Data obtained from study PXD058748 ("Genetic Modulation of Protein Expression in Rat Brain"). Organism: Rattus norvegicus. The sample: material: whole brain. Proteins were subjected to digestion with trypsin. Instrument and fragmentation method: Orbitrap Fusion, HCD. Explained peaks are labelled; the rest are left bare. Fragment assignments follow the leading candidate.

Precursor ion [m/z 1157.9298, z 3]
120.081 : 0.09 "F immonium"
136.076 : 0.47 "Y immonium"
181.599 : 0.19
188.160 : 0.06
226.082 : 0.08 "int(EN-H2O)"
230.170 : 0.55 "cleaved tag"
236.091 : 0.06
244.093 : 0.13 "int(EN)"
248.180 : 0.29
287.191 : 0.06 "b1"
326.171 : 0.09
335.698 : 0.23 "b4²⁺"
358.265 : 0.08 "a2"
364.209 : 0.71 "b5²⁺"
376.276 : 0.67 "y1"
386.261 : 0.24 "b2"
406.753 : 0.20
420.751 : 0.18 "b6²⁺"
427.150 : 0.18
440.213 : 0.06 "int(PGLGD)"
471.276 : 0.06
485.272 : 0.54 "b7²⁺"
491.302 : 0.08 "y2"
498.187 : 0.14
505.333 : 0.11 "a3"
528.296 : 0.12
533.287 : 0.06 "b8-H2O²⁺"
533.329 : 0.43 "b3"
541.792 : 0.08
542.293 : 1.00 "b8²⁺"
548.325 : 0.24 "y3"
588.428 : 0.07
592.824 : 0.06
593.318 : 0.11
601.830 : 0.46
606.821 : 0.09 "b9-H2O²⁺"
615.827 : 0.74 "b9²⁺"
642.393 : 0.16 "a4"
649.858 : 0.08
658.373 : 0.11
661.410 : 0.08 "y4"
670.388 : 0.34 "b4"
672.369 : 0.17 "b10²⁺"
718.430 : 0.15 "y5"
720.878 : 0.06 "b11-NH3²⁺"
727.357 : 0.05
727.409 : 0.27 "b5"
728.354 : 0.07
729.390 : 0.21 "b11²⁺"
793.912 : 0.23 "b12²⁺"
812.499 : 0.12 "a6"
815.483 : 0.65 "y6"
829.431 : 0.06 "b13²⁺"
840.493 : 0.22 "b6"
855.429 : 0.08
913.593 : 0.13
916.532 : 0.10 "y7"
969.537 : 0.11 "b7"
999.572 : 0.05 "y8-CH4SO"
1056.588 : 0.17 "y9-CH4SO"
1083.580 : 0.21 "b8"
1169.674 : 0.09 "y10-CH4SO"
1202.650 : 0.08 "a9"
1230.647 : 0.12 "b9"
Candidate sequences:
* (+229.16)-GVFHGIENFINEASYMSILGM(+15.99)TPGLGDK(+229.16) | moderate
* (+229.16)-GVFHGIENFINEASYM(+15.99)SILGMTPGLGDK(+229.16) | very low
Protein match: Glutamate dehydrogenase 1, mitochondrial (Glud1, P10860); Organism: Rattus norvegicus; Precursor neutral mass: 3470.768 Da